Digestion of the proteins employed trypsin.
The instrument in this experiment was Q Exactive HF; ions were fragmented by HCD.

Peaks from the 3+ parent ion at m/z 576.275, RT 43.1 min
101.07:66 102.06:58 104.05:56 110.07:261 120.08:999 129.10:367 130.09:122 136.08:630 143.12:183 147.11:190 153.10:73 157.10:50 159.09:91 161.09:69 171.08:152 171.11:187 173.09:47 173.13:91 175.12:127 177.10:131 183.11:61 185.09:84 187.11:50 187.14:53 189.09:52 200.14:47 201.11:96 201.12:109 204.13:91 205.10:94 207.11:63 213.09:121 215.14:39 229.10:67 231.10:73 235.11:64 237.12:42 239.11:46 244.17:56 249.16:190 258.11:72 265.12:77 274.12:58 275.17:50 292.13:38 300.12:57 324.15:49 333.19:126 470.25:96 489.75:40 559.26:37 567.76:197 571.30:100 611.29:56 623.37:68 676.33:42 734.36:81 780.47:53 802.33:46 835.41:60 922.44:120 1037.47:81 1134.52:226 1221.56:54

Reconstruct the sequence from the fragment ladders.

Given a precursor m/z of 576.275 and a charge of 3+, the neutral mass equals 1725.803 Da.

y ladder from the C-terminus, baseline water + proton = 19.018:
y1 147.11: +128.09 = K
y2 333.19: +186.08 = W
y3 470.25: +137.06 = H
y4 571.30: +101.05 = T
y5 734.36: +163.06 = Y
y6 835.41: +101.05 = T
y7 922.44: +87.03 = S
y8 1037.47: +115.03 = D
y9 1134.52: +97.05 = P
y10 1221.56: +87.04 = S
How far from the last y ion to MH+? 505.25 = a gap that this step does not resolve

Result: (505.25 Da)SPDSTYTHWK, incomplete where a mass is shown.

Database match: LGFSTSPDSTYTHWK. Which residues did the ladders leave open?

505.25 Da is LGFST, whose residues add up to 505.254.
Whole peptide: calculated 1725.800 Da, measured 1725.803.

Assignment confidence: 99%
Fragment matches:
y1 147.11
y2 333.19
y3 470.25
y4 571.30
y5 734.36
y6 835.41
y7 922.44
y8 1037.47
y9 1134.52
y9^2 567.76
y10 1221.56
y10^2 611.29
b2 171.11
y1-H2O 129.10
y1-NH3 130.09
b2-H2O 153.10
a2 143.12
int. SP-CO 157.10
int. ST-CO 161.09
int. ST-H2O 171.08
int. GF-CO 177.10
int. SP 185.09
int. ST 189.09
int. GF 205.10
int. FS-CO 207.11
int. PD 213.09
int. FS 235.11
int. TY-CO 237.12
int. TH 239.11
int. TY 265.12
int. GFS-H2O 274.12
int. GFS 292.13
int. SPD 300.12
int. HW 324.15
imm. H 110.07
imm. F 120.08
imm. Y 136.08
imm. W 159.09